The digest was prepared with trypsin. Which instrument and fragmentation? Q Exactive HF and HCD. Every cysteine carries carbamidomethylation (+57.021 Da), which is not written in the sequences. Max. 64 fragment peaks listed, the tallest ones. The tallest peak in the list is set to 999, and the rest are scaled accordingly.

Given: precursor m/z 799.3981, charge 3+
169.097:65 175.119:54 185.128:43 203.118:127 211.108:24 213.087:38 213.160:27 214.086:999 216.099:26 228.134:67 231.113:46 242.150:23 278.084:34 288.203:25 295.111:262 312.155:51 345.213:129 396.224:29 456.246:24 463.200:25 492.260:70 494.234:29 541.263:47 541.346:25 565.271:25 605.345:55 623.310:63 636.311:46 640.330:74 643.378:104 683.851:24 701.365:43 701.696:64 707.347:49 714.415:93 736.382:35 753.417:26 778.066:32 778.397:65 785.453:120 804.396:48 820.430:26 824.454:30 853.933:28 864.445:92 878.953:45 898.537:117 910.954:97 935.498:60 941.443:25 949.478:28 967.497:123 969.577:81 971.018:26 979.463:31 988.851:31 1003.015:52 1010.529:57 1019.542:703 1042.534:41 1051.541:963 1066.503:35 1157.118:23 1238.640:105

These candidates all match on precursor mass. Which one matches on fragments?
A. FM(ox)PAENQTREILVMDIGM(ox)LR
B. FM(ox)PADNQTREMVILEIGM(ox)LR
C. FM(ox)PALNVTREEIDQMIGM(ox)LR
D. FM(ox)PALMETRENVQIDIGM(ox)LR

Candidate C, FM(ox)PALNVTREEIDQMIGM(ox)LR.

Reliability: almost certain
Matched peaks: 175.119 = y1; 231.113 = b2-CH4SO; 288.203 = y2; 295.111 = b2; 396.224 = int(PALN); 463.200 = b4; 492.260 = y4; 541.346 = y5-CH4SO; 605.345 = y5; 701.365 = y18^3; 701.696 = y18^3 M+1; 736.382 = y6; 778.066 = precursor-CH4SO^3; 778.397 = precursor-CH4SO^3 M+1; 804.396 = y13^2; 853.933 = y14^2; 864.445 = y7; 878.953 = y15-CH4SO^2; 910.954 = y15^2; 935.498 = y16-CH4SO^2; 967.497 = y16^2; 971.018 = y17-CH4SO^2; 979.463 = y8; 1003.015 = y17^2; 1019.542 = y18-CH4SO^2; 1042.534 = y18-H2O^2; 1051.541 = y18^2